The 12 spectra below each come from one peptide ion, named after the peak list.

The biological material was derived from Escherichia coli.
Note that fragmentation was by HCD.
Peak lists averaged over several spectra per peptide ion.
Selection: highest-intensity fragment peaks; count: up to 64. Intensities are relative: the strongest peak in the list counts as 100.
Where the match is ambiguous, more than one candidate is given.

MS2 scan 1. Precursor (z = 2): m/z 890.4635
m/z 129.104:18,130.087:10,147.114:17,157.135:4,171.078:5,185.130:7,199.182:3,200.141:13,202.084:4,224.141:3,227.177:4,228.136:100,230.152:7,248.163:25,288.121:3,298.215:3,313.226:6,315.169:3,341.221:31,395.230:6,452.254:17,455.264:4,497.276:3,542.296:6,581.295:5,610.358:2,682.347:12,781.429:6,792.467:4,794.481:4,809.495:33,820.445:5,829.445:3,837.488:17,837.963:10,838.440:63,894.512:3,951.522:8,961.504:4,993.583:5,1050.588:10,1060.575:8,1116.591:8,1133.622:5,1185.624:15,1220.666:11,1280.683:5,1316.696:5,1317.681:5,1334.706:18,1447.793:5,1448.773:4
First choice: (succ)-ALLNSMVIGVTEGFTK [99%]
Ions assigned:
m/z 838.44: y(8)
m/z 341.22: int(LLN)
m/z 248.16: y(2)
m/z 129.10: y(1)-H2O
m/z 147.11: y(1)
m/z 452.25: y(4)
m/z 682.35: y(6)
m/z 1050.59: y(10)
m/z 130.09: y(1)-NH3
m/z 951.52: y(9)
m/z 230.15: y(2)-H2O
m/z 781.43: y(7)
m/z 395.23: y(3)
m/z 581.30: y(5)
m/z 288.12: int(TEG)
m/z 315.17: int(LNS)

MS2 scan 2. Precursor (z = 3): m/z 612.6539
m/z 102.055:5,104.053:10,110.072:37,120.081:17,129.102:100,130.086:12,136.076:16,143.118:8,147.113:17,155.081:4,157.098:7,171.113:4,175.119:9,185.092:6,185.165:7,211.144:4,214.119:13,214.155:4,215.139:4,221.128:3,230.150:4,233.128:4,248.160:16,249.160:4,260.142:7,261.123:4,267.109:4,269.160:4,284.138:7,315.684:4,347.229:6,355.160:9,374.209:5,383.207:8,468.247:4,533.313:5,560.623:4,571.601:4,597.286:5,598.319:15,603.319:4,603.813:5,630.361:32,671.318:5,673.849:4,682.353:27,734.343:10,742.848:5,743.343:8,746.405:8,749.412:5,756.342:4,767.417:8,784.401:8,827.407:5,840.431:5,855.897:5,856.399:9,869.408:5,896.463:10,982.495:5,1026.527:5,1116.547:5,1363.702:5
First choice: (carb)-LGMKPGEAIEHPWVTK [99%]
Ions assigned:
m/z 129.10: a(1)
m/z 110.07: H immonium
m/z 630.36: y(5)
m/z 682.35: y(12)^2+
m/z 147.11: y(1)
m/z 248.16: y(2)
m/z 214.12: b(2)
m/z 130.09: y(1)-NH3
m/z 104.05: M immonium
m/z 896.46: y(7)
m/z 355.16: int(PGEA)
m/z 383.21: int(PWV)
m/z 767.42: y(6)
m/z 746.41: y(13)^2+
m/z 284.14: int(PW)
m/z 260.14: int(MK)
m/z 157.10: b(1)
m/z 347.23: y(3)
m/z 1363.70: y(12)
m/z 102.06: E immonium
m/z 749.41: y(6)-H2O
m/z 827.41: b(8)
m/z 533.31: y(4)
m/z 597.29: int(PGEAIE)
m/z 840.43: y(15)^2+
m/z 230.15: y(2)-H2O
m/z 249.16: y(2) iso1
m/z 560.62: y(15)^3+
m/z 468.25: int(PGEAI)
m/z 315.68: y(5)^2+
m/z 267.11: int(EH)
m/z 155.08: int(PG)

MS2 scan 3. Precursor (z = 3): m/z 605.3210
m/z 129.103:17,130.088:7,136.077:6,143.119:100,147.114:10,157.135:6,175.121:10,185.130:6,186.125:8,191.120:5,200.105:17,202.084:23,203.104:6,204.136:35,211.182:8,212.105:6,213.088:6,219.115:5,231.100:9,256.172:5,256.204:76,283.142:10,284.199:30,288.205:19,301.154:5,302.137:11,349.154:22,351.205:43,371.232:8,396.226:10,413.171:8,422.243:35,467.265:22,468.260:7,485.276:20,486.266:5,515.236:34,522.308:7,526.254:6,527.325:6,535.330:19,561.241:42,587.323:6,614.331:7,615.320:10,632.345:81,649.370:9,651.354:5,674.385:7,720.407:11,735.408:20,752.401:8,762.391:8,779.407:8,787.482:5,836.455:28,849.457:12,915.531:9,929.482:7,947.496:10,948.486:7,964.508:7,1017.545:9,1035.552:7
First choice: (cam)-LLSNFFAQTEALAFGK [99%]
Ions assigned:
m/z 143.12: a(1)
m/z 632.35: b(5)
m/z 256.20: a(2)
m/z 351.21: y(3)
m/z 422.24: y(4)
m/z 204.14: y(2)
m/z 284.20: b(2)
m/z 836.46: y(8)
m/z 202.08: int(SN)
m/z 467.27: b(4)-H2O
m/z 349.15: int(SNF)
m/z 485.28: b(4)
m/z 735.41: y(7)
m/z 535.33: y(5)
m/z 200.11: int(AQ)
m/z 129.10: y(1)-H2O
m/z 302.14: int(TEA)
m/z 283.14: int(AQT-H2O)
m/z 947.50: y(9)-NH3
m/z 147.11: y(1)
m/z 615.32: b(5)-NH3
m/z 231.10: int(TE)
m/z 1017.55: y(10)-H2O
m/z 371.23: b(3)
m/z 779.41: b(6)
m/z 186.13: y(2)-H2O
m/z 762.39: b(6)-NH3
m/z 1035.55: y(10)
m/z 468.26: b(4)-H2O iso1
m/z 948.49: y(9)-NH3 iso1
m/z 614.33: b(5)-H2O
m/z 130.09: y(1)-NH3
m/z 964.51: y(9)
m/z 185.13: int(AL)
m/z 157.14: int(AL-CO)
m/z 203.10: int(TE-CO)
m/z 213.09: int(TE-H2O)
m/z 191.12: int(FA-CO)
m/z 219.12: int(FA)
m/z 301.15: int(AQT)
m/z 256.17: int(ALA)

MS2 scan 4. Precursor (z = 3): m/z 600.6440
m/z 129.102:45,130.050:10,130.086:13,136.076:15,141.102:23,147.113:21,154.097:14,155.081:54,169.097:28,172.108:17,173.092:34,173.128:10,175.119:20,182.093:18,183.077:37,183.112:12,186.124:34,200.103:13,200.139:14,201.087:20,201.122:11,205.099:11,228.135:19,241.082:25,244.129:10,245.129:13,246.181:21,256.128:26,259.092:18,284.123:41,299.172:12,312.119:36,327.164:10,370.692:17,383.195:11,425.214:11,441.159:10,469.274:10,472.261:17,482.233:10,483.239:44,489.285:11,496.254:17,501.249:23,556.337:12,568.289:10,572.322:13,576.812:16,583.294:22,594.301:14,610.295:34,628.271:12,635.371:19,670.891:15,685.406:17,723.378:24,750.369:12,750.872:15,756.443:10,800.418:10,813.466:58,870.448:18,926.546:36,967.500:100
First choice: EAEEAASK(cm)IGAGPWVVK [99%]
Ions assigned:
m/z 813.47: y(8)
m/z 129.10: y(1)-H2O
m/z 183.08: b(2)-H2O
m/z 312.12: b(3)-H2O
m/z 926.55: y(9)
m/z 173.09: a(2)
m/z 147.11: y(1)
m/z 246.18: y(2)
m/z 201.09: b(2)
m/z 685.41: y(6)
m/z 130.09: y(1)-NH3
m/z 299.17: int(IGAG)
m/z 800.42: y(15)^2+
m/z 441.16: b(4)-H2O
m/z 173.13: y(3)^2+
m/z 756.44: y(7)

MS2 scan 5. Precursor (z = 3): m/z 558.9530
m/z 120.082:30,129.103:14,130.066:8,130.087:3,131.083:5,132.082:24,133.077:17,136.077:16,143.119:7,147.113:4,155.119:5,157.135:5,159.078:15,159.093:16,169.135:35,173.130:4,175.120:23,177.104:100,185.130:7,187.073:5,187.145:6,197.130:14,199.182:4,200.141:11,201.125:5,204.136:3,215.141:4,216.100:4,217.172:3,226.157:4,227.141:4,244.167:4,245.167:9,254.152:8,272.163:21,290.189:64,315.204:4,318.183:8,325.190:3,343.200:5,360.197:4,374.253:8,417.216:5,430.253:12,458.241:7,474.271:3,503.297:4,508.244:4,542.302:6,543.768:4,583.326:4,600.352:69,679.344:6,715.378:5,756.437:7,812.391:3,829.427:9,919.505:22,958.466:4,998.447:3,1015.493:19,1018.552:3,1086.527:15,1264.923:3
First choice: (cam)-FLSALAGENDPEAKR [99%]
Ions assigned:
m/z 177.10: a(1)
m/z 600.35: y(5)
m/z 290.19: a(2)
m/z 120.08: F immonium
m/z 175.12: y(1)
m/z 272.16: int(LSA)
m/z 1015.49: y(9)
m/z 159.08: int(SA)
m/z 1086.53: y(10)
m/z 200.14: int(AK)
m/z 829.43: y(7)
m/z 254.15: int(LSA-H2O)
m/z 318.18: b(2)
m/z 374.25: y(3)
m/z 185.13: int(AL)
m/z 458.24: b(4)-H2O
m/z 679.34: y(13)^2+
m/z 157.14: int(AL-CO)
m/z 187.07: int(GE)
m/z 131.08: int(SA-CO)
m/z 715.38: y(6)
m/z 201.13: int(LS)
m/z 343.20: int(SALA)
m/z 958.47: y(8)
m/z 543.77: y(10)^2+
m/z 508.24: y(9)^2+
m/z 173.13: int(LS-CO)
m/z 503.30: y(4)
m/z 583.33: y(5)-NH3
m/z 812.39: y(7)-NH3
m/z 998.45: y(9)-NH3

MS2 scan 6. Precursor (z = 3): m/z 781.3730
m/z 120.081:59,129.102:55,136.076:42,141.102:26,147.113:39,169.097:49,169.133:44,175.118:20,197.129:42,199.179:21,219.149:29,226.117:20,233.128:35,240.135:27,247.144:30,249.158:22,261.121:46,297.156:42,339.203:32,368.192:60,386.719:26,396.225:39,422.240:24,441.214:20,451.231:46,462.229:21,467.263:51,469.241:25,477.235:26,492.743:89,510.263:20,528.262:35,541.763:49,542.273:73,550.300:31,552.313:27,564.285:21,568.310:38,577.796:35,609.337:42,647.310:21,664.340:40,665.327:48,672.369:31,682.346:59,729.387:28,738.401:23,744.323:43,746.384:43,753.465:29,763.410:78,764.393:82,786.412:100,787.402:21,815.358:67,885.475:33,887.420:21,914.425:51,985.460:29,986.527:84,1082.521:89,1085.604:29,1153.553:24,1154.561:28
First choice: (ac)-VPYIAQVM(ox)NDAPAVASTDYMK [90%]
Ions assigned:
m/z 1082.52: y(10)
m/z 815.36: y(7)
m/z 129.10: y(1)-H2O
m/z 914.43: y(8)
m/z 541.76: y(10)^2+
m/z 744.32: y(6)
m/z 136.08: Y immonium
m/z 147.11: y(1)
m/z 568.31: b(5)-H2O
m/z 339.20: int(APAV)
m/z 672.37: int(PYIAQV)
m/z 985.46: y(9)
m/z 1154.56: y(11) iso1
m/z 240.14: int(APA)
m/z 1153.55: y(11)
m/z 441.21: y(3)

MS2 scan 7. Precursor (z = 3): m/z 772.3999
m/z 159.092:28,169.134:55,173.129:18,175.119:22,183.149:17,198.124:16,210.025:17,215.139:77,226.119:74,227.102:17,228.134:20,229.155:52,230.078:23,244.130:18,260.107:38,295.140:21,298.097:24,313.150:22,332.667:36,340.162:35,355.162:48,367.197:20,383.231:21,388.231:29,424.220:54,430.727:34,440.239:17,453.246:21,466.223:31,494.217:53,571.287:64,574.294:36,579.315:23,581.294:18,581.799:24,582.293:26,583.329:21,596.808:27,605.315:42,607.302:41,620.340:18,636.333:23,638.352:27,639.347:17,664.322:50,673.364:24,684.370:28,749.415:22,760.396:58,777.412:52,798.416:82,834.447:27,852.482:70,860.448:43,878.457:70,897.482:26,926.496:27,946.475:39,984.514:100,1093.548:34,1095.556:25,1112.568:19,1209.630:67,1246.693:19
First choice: AVPVC(cam)GHLGLTPQ(deam)SVNIFGGYK [90%]
Ions assigned:
m/z 984.51: y(9)
m/z 798.42: y(7)
m/z 571.29: y(5)
m/z 424.22: y(4)
m/z 664.32: int(PVC(cam)GHL)
m/z 684.37: y(6)
m/z 596.81: y(11)-H2O^2+
m/z 897.48: y(8)
m/z 1095.56: y(10)-H2O
m/z 367.20: y(3)

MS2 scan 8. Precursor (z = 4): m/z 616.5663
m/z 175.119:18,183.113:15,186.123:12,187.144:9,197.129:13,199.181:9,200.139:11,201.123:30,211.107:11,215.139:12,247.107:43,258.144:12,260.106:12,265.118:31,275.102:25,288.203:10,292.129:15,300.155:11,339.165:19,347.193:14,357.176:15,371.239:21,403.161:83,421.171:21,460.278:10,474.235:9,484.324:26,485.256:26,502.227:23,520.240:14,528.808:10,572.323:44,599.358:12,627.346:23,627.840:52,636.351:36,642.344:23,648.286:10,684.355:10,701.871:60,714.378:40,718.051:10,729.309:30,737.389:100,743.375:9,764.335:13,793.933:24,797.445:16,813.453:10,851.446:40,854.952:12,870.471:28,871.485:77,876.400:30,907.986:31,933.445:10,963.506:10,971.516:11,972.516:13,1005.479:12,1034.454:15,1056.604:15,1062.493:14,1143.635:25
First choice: EYQVQLDIAMQSGKPK(cm)EIAEK [90%]
Ions assigned:
m/z 403.16: b(3)-H2O
m/z 627.84: y(11)-H2O^2+
m/z 265.12: a(2)
m/z 876.40: b(7)
m/z 275.10: b(2)-H2O
m/z 502.23: b(4)-H2O
m/z 421.17: b(3)
m/z 357.18: int(QLD)
m/z 347.19: y(3)
m/z 520.24: b(4)
m/z 972.52: y(17)^2+
m/z 258.14: y(2)-H2O
m/z 300.16: int(DIA)
m/z 963.51: y(17)-H2O^2+
m/z 460.28: y(4)
m/z 648.29: b(5)
m/z 743.38: b(6)-H2O

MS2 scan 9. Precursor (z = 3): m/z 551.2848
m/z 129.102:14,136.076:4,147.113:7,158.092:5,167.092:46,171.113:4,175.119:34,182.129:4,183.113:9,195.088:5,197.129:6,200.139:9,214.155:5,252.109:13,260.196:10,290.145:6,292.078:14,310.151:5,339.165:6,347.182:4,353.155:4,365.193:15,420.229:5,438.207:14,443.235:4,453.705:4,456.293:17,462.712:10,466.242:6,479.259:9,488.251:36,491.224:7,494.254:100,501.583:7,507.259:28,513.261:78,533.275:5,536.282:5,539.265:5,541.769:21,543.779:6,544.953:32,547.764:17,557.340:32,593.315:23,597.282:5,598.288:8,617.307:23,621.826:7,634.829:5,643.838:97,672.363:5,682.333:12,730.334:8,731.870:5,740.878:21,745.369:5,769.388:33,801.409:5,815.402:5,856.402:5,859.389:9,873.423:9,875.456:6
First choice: (cm)-IGHTVEREDTPAIR [99%]
Ions assigned:
m/z 494.25: y(13)^3+
m/z 643.84: y(11)^2+
m/z 175.12: y(1)
m/z 557.34: y(5)
m/z 593.32: y(10)^2+
m/z 740.88: y(13)^2+
m/z 456.29: y(4)
m/z 479.26: y(8)^2+
m/z 543.78: y(9)^2+
m/z 339.17: b(6)-H2O^2+
m/z 801.41: y(7)
m/z 672.36: y(6)
m/z 634.83: y(11)-H2O^2+
m/z 158.09: y(1)-NH3
m/z 731.87: y(13)-H2O^2+

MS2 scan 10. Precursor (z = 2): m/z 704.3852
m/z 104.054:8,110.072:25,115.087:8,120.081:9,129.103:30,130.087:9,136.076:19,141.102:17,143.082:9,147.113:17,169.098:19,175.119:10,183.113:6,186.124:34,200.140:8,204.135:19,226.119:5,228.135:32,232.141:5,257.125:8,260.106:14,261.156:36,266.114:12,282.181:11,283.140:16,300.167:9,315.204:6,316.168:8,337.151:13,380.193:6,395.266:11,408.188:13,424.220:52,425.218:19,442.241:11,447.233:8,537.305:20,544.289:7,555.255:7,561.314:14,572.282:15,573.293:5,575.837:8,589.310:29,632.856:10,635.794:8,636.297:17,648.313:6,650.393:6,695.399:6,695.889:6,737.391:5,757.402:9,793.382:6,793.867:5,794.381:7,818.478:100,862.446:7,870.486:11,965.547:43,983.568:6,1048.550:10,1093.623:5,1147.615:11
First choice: (cm)-AANKFPAIIYGGK [99%]
Ions assigned:
m/z 818.48: y(8)
m/z 424.22: y(4)
m/z 965.55: y(9)
m/z 261.16: y(3)
m/z 186.12: y(2)-H2O
m/z 129.10: y(1)-H2O
m/z 537.31: y(5)
m/z 425.22: b(4)-H2O
m/z 169.10: int(PA)
m/z 204.14: y(2)
m/z 136.08: Y immonium
m/z 141.10: int(PA-CO)
m/z 147.11: y(1)
m/z 572.28: b(5)-H2O
m/z 282.18: int(PAI)
m/z 395.27: int(PAII)
m/z 1147.62: b(10)
m/z 130.09: y(1)-NH3
m/z 120.08: F immonium
m/z 316.17: int(FPA)
m/z 650.39: y(6)
m/z 573.29: b(5)-H2O iso1

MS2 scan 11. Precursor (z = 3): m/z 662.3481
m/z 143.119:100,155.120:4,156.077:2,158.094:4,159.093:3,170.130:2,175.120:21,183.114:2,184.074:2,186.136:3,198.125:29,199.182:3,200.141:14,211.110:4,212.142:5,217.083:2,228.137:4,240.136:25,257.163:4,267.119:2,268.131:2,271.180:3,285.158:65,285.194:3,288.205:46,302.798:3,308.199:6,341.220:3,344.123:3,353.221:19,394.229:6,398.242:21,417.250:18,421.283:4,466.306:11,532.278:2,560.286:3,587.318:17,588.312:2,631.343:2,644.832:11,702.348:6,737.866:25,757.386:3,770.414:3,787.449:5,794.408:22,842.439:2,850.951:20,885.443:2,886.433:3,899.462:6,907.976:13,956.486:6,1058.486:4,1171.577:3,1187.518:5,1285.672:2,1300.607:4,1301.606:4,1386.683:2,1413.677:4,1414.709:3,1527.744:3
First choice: (cam)-LNLLADDSLADRVDEIR [99%]
Ions assigned:
m/z 143.12: a(1)
m/z 285.16: b(2)
m/z 288.21: y(2)
m/z 737.87: y(13)^2+
m/z 794.41: y(14)^2+
m/z 398.24: b(3)
m/z 175.12: y(1)
m/z 850.95: y(15)^2+
m/z 417.25: y(3)
m/z 587.32: y(10)^2+
m/z 200.14: int(NL-CO)
m/z 907.98: y(16)^2+
m/z 644.83: y(11)^2+
m/z 394.23: y(6)^2+
m/z 956.49: y(8)-NH3
m/z 899.46: b(8)
m/z 702.35: y(12)^2+
m/z 787.45: y(6)
m/z 228.14: int(NL)
m/z 158.09: y(1)-NH3
m/z 257.16: a(2)
m/z 271.18: y(2)-NH3
m/z 341.22: int(NLL)
m/z 770.41: y(6)-NH3
m/z 631.34: y(5)
m/z 885.44: y(7)-NH3
m/z 532.28: y(4)
m/z 268.13: b(2)-NH3
m/z 842.44: y(15)-NH3^2+

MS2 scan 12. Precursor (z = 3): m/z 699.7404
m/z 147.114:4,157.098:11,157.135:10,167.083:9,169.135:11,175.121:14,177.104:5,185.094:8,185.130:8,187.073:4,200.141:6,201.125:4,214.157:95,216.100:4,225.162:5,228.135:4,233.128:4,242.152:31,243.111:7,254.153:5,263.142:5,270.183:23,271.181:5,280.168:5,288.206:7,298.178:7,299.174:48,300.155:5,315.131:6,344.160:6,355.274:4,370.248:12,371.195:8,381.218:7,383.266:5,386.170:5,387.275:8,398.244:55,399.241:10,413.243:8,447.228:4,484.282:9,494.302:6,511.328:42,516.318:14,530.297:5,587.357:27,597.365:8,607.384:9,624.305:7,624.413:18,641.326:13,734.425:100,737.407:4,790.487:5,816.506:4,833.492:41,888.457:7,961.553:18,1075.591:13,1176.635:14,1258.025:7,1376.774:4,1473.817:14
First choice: (cam)-AIGVLLPSLTNQVFAEVLR [99%]
Ions assigned:
m/z 734.43: y(6)
m/z 214.16: a(2)
m/z 398.24: b(4)
m/z 299.17: b(3)
m/z 511.33: b(5)
m/z 833.49: y(7)
m/z 242.15: b(2)
m/z 587.36: y(5)
m/z 270.18: int(IGV)
m/z 961.55: y(8)
m/z 624.41: b(6)
m/z 516.32: y(4)
m/z 1473.82: y(13)
m/z 175.12: y(1)
m/z 1176.64: y(10)
m/z 641.33: int(PSLTNQ)
m/z 1075.59: y(9)
m/z 370.25: y(3)-NH3
m/z 157.10: int(GV)
m/z 399.24: b(4) iso1
m/z 167.08: int(PS-H2O)
m/z 387.28: y(3)
m/z 413.24: int(AEVL)
m/z 185.09: int(PS)
m/z 298.18: int(LPS)
m/z 243.11: int(NQ)
m/z 288.21: y(2)
m/z 200.14: int(QV-CO)
m/z 344.16: int(TNQ)
m/z 280.17: int(LPS-H2O)
m/z 383.27: int(IGVL)
m/z 271.18: a(3)
m/z 790.49: b(8)-H2O
m/z 300.16: int(AEV)
m/z 201.13: int(SL)
m/z 1376.77: y(12)
m/z 737.41: y(13)^2+
m/z 216.10: int(TN)
m/z 228.14: int(QV)
m/z 447.23: int(VFAE)